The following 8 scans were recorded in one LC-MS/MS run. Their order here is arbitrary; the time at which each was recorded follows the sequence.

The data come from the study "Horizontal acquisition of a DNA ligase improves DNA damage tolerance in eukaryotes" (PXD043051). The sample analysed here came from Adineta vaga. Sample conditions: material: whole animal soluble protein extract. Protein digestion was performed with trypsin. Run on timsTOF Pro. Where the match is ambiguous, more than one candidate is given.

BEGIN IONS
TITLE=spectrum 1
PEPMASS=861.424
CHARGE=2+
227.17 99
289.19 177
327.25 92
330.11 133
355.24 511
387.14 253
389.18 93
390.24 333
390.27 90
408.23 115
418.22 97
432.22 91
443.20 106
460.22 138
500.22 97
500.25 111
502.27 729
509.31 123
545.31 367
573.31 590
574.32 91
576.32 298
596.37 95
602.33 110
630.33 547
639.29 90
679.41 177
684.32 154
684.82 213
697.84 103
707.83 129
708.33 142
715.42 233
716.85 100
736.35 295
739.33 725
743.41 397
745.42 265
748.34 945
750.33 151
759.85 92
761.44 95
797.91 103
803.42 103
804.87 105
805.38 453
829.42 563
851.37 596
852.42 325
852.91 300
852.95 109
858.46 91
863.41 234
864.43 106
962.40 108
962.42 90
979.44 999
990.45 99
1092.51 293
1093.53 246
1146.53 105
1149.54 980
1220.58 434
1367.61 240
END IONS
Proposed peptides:
1. LLQM(+15.99)AGIQDC(+57.02)WTAAK 99%
Fragment matches:
  227.17 b2
  289.19 y3
  355.24 b3
  389.18 internal LQM(+15.99)
  390.24 y4
  460.22 internal LQM(+15.99)A
  502.27 b4
  545.31 a5
  573.31 b5
  576.32 y5
  602.33 a6
  630.33 b6
  679.41 b7-CH4SO
  684.32 y12²⁺
  684.82 y12²⁺ M+1
  715.42 a7
  736.35 y6
  739.33 y13-H2O²⁺
  743.41 b7
  748.34 y13²⁺
  804.87 y14²⁺
  829.42 prec-CH4SO²⁺
  851.37 y7
  852.42 prec-H2O²⁺
  852.91 prec-NH3²⁺
  962.40 y8-NH3
  979.44 y8
  1092.51 y9
  1146.53 b10
  1149.54 y10
  1220.58 y11
  1367.61 y12
Eluted at 51.1 min

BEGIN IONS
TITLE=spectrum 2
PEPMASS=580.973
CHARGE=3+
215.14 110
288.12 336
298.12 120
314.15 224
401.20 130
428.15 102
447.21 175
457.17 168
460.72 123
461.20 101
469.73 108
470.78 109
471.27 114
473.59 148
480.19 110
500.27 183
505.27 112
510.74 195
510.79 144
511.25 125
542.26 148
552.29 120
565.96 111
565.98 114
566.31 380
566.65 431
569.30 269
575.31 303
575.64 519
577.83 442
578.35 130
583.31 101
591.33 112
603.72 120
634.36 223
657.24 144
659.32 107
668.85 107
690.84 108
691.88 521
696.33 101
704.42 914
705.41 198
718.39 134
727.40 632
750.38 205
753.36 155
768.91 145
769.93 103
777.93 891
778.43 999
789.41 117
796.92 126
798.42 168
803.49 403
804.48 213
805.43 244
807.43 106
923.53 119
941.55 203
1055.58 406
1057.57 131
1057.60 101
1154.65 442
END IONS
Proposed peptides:
1. WTADIVDHVLTELTK 90%
Fragment matches:
  215.14 internal LT
  288.12 internal TAD
  401.20 internal TADI
  460.72 b8-H2O²⁺
  469.73 b8²⁺
  470.78 y8²⁺
  569.30 y10-NH3²⁺
  575.31 prec-NH3³⁺
  575.64 prec-NH3³⁺ M+1
  577.83 y10²⁺
  591.33 y5
  634.36 y11²⁺
  690.84 b12²⁺
  691.88 y12²⁺
  704.42 y6
  718.39 y13-H2O²⁺
  727.40 y13²⁺
  768.91 y14-H2O²⁺
  777.93 y14²⁺
  778.43 y14²⁺ M+1
  803.49 y7
  923.53 y8-NH3
  1055.58 y9
  1154.65 y10
Eluted at 88.8 min

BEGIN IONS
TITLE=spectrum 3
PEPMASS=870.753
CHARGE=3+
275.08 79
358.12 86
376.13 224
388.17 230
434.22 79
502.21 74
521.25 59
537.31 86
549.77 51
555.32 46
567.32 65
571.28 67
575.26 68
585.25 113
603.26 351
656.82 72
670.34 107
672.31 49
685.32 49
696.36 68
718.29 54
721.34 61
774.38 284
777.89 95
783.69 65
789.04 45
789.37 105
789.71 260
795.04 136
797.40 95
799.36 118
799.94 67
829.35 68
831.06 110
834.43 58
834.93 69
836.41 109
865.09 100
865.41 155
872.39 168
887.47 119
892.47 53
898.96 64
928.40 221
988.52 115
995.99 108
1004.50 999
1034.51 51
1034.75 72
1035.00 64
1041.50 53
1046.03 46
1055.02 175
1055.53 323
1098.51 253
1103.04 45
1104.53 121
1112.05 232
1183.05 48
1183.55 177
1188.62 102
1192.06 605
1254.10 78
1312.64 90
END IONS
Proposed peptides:
1. NIC(+57.02)NTPNELLETLGIENNHQMR 99%
Fragment matches:
  275.08 internal C(+57.02)N
  358.12 internal C(+57.02)NT-H2O
  376.13 internal C(+57.02)NT
  388.17 b3
  434.22 y3
  502.21 b4
  521.25 y8²⁺
  549.77 y9²⁺
  571.28 y4
  575.26 a5
  585.25 b5-H2O
  603.26 b5
  656.82 y11²⁺
  685.32 y5
  696.36 internal PNELLE
  721.34 y12²⁺
  777.89 y13²⁺
  795.04 y20³⁺
  799.36 y6
  834.43 y14²⁺
  834.93 y14²⁺ M+1
  865.09 prec-NH3³⁺
  898.96 y15²⁺
  928.40 y7
  995.99 y17-NH3²⁺
  1004.50 y17²⁺
  1041.50 y8
  1046.03 y18-H2O²⁺
  1055.02 y18²⁺
  1055.53 y18²⁺ M+1
  1098.51 y9
  1103.04 y19-H2O²⁺
  1112.05 y19²⁺
  1183.05 y20-H2O²⁺
  1183.55 y20-NH3²⁺
  1192.06 y20²⁺
  1312.64 y11
Eluted at 76.0 min

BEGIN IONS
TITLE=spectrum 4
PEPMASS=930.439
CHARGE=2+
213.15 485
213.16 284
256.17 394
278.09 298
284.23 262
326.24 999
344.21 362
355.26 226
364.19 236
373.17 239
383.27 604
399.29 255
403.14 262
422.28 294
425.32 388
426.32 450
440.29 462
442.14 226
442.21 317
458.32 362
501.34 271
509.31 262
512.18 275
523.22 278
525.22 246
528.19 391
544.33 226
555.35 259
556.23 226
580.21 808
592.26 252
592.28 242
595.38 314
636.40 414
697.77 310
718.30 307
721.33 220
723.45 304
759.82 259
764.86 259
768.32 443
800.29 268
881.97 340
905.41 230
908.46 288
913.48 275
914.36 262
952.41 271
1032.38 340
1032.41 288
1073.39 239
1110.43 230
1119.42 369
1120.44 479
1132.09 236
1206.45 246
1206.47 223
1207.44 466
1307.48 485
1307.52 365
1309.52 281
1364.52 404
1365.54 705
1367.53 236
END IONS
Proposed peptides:
1. LVIVAGTSSC(+57.02)FMAC(+57.02)SEK 99%
Fragment matches:
  213.16 b2
  326.24 b3
  383.27 internal VIVA
  425.32 b4
  523.22 y4
  636.40 b7-H2O
  718.30 y13²⁺
  723.45 b8-H2O
  1032.38 y8
  1119.42 y9
  1206.45 y10
  1307.52 y11
  1364.52 y12
Eluted at 64.4 min

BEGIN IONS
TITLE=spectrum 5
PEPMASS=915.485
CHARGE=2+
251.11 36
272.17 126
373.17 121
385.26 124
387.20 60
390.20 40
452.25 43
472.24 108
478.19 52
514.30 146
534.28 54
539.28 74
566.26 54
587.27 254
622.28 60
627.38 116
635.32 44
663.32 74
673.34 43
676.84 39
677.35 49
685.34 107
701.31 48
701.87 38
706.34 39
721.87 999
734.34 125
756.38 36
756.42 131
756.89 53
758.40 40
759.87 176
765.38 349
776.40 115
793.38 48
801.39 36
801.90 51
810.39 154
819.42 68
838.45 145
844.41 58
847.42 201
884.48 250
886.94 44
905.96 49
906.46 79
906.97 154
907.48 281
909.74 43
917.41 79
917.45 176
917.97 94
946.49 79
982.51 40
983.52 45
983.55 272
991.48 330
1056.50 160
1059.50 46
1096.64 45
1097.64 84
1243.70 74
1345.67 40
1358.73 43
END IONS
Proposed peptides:
1. KEDVDFIVQELELPR 99%
Fragment matches:
  272.17 y2
  373.17 b3
  385.26 y3
  472.24 b4
  514.30 y4
  587.27 b5
  627.38 y5
  706.34 a6
  734.34 b6
  756.42 y6
  819.42 b14-H2O²⁺
  847.42 b7
  884.48 y7
  906.97 prec-NH3²⁺
  907.48 prec-NH3²⁺ M+1
  946.49 b8
  983.55 y8
  1096.64 y9
  1243.70 y10
  1358.73 y11
Eluted at 78.2 min

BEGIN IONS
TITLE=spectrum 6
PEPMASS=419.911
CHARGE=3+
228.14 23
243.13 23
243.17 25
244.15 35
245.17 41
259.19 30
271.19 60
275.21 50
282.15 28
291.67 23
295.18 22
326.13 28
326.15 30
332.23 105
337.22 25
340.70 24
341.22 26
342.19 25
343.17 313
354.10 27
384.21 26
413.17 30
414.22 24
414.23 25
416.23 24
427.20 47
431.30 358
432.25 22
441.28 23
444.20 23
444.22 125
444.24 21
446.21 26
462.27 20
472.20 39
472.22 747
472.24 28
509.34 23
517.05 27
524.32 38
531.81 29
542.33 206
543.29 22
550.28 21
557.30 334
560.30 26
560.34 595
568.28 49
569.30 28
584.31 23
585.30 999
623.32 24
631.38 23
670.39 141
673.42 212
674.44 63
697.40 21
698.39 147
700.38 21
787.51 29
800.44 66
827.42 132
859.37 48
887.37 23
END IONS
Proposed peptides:
1. RADELIEVGKK 99%
Fragment matches:
  228.14 b2
  243.13 internal EL
  275.21 y2
  332.23 y3
  337.22 y6²⁺
  343.17 b3
  414.22 b7²⁺
  414.23 prec-NH3³⁺
  431.30 y4
  444.22 a4
  472.22 b4
  542.33 y5-H2O
  557.30 a5
  560.34 y5
  568.28 b5-NH3
  585.30 b5
  670.39 a6
  673.42 y6
  698.39 b6
  827.42 b7
Eluted at 16.0 min

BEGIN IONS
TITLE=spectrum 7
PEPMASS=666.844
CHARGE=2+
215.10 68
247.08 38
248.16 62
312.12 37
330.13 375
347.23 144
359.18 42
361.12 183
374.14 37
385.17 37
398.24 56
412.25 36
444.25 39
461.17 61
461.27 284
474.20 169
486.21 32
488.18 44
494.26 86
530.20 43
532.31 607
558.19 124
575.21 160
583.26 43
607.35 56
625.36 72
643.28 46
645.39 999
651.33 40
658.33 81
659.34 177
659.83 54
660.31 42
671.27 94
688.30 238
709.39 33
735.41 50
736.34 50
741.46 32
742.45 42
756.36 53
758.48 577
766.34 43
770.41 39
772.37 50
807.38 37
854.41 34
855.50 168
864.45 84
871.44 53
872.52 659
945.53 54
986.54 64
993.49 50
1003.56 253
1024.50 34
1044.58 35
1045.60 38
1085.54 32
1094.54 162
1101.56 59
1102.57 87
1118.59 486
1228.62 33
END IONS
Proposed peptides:
1. DVDMNLLANVTK 99%
Fragment matches:
  215.10 b2
  247.08 internal DM
  248.16 y2
  312.12 b3-H2O
  330.13 b3
  347.23 y3
  359.18 internal MNL
  361.12 internal DMN
  398.24 internal LANV
  461.17 b4
  461.27 y4
  474.20 internal DMNL
  532.31 y5
  558.19 b5-NH3
  575.21 b5
  645.39 y6
  658.33 prec-NH3²⁺
  660.31 a6
  671.27 b6-NH3
  688.30 b6
  741.46 y7-NH3
  758.48 y7
  854.41 b8-H2O
  855.50 y8-NH3
  872.52 y8
  986.54 y9-NH3
  1003.56 y9
  1085.54 b10
  1101.56 y10-NH3
  1118.59 y10
Eluted at 71.2 min

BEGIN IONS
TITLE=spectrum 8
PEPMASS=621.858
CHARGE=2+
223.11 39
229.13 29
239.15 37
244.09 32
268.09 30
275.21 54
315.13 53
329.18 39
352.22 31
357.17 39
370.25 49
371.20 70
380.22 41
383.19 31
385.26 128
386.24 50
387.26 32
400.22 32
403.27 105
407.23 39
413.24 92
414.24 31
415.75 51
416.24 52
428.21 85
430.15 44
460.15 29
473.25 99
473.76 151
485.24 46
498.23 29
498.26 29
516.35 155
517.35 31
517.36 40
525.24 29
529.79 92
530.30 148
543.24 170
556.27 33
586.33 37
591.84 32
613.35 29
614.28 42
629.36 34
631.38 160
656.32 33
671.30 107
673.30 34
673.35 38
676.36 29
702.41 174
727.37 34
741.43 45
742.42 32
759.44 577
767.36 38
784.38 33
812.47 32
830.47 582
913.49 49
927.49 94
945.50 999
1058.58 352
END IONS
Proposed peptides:
1. ALIDAGADIQKK 99%
Fragment matches:
  244.09 internal DAG
  275.21 y2
  370.25 internal IQK
  380.22 y7²⁺
  385.26 y3-H2O
  386.24 y3-NH3
  403.27 y3
  407.23 y8-NH3²⁺
  413.24 b4
  415.75 y8²⁺
  428.21 internal ADIQ
  473.25 y9²⁺
  516.35 y4
  529.79 y10²⁺
  586.33 y11²⁺
  613.35 prec-NH3²⁺
  631.38 y5
  702.41 y6
  727.37 b8
  741.43 y7-H2O
  742.42 y7-NH3
  759.44 y7
  812.47 y8-H2O
  830.47 y8
  927.49 y9-H2O
  945.50 y9
  1058.58 y10
Eluted at 28.7 min